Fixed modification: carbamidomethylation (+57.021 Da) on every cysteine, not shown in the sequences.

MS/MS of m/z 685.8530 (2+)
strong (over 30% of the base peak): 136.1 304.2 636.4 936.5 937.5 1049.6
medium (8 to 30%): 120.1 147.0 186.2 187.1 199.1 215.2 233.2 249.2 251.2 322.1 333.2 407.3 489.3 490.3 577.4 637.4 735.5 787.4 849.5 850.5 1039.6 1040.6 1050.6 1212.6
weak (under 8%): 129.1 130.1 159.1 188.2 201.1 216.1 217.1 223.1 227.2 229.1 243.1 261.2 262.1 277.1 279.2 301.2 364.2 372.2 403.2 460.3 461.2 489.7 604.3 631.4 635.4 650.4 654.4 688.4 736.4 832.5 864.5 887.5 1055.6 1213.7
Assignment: ASYISNVFGVADK
Confidence: 0.99
Could also be: none
PTMs: none | Molecular formula: C62H95N15O20 | Bond coverage: 11 of 12 | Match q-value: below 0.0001 | Protein: Propanoyl-CoA C-acyltransferase (Nmar_1631, A9A649) | Taxon: Nitrosopumilus maritimus | Residues the ladder does not order: G9-V10
Fragment matches:
936.5	y9
136.1	immonium Y
304.2	b3-H2O
937.5	y9 13C
636.4	y6
1049.6	y10
333.2	y3
322.1	b3
489.3	y5
120.1	immonium F
1050.6	y10 13C
849.5	y8
147.0	y1
735.5	y7
637.4	y6 13C
1212.6	y11
407.3	a4
262.1	y2
130.1	y1-NH3
832.5	y8-NH3
1213.7	y11 13C
159.1	b2
736.4	y7 13C
650.4	y12++
864.5	b8-H2O
129.1	y1-H2O

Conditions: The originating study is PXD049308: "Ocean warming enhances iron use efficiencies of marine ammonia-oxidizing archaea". Derived from Nitrosopumilus maritimus SCM1. The protease here was trypsin. The spectra were recorded on Orbitrap Fusion. Low-resolution MS/MS; allow 0.5 m/z on fragment masses.